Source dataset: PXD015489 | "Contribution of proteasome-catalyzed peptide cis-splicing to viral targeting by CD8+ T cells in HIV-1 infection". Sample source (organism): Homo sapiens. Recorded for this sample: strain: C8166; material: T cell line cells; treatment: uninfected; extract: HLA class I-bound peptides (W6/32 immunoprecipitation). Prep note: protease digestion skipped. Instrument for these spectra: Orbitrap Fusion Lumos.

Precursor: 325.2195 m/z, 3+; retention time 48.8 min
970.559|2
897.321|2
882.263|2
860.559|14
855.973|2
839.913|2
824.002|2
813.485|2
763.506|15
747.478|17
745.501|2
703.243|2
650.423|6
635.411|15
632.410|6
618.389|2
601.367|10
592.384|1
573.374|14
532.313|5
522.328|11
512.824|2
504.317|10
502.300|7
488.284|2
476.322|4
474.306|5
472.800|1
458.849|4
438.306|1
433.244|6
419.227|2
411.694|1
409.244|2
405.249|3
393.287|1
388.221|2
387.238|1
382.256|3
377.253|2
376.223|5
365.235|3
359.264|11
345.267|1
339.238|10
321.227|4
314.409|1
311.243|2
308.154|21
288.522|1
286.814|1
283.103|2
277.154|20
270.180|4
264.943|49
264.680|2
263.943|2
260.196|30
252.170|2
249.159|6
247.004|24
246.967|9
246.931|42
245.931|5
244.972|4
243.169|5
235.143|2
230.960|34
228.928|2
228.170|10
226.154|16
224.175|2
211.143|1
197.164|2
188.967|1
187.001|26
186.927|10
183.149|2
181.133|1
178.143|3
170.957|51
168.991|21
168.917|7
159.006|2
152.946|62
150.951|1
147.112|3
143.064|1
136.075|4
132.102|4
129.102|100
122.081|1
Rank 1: LPKLYVKL
Confidence in the match: 99%
Competing matches: nothing close
Modifications: none | Chemical formula: C49H84N10O10 | Calculated mass: 972.6372 Da | Precursor error: -0.5 ppm | Cleavages seen: 7 of 7 | Precursor neutral mass: 972.637 Da | Order not fixed by the main ion series: none
Explained peaks:
- y2, 260.196
- y5, 635.411
- y6, 763.506
- y7, 860.559
- y3, 359.264
- y4, 522.328
- b3, 339.238
- y4-H2O, 504.317
- y2-NH3, 243.169
- y1, 132.102
- imm. Y, 136.075
- b3-H2O, 321.227
- y6^2+, 382.256
- a3, 311.243
- y5-NH3, 618.389
- a2, 183.149
- b2, 211.143